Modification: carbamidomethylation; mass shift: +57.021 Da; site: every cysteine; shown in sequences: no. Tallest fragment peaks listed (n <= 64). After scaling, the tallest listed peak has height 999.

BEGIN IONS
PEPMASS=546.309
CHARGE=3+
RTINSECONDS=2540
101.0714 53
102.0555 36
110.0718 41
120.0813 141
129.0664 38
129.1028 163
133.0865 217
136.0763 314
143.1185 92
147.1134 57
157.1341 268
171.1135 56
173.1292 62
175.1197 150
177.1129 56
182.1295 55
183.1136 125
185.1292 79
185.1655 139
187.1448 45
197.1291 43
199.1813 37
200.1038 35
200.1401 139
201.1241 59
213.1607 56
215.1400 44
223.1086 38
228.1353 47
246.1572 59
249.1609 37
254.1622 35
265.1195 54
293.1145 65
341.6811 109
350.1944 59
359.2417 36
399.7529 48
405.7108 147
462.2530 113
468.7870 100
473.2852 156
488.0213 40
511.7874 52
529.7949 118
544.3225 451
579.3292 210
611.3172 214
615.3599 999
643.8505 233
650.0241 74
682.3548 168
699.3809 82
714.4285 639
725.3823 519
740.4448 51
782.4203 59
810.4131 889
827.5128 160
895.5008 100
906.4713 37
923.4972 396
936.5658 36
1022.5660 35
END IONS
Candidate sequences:
1. RPELDAQIVAANIAR [99%]
Modifications: none
Monoisotopic mass: 1635.9057 Da
Share of listed intensity explained: 65%
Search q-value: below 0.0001
Order not shown by the fragments: R1-P2, E3-D5
Annotation: 101.07 is imm. Q, 102.06 is imm. E, 143.12 is int(VA-28), 157.13 is int(IA-28), 171.11 is int(VA), 175.12 is y1, 185.13 is int(IA), 185.17 is int(IV-28), 200.10 is int(AQ), 200.14 is int(NI-28), 213.16 is int(IV), 228.14 is int(NI), 246.16 is y2, 254.16 is b2, 341.68 is b6^2, 359.24 is y3, 405.71 is b7^2, 462.25 is b8^2, 473.29 is y4, 511.79 is b9^2, 544.32 is y5, 611.32 is b5, 615.36 is y6, 682.35 is b6, 714.43 is y7, 782.42 is a7, 810.41 is b7, 827.51 is y8, 895.50 is a8, 906.47 is b8-17, 923.50 is b8, 1022.57 is b9

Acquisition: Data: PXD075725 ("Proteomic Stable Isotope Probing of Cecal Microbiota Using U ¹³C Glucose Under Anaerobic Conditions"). Recorded for this sample: organism: mouse cecal microbiota; treatment: 100% U-13C glucose labelling; medium: deoxygenated M9 medium with 0.3 g/L sodium thioglycolate; setting: anaerobic incubation. The protein sample was treated with trypsin for digestion. Instrument used: Orbitrap Fusion Lumos. Fragmentation used: HCD.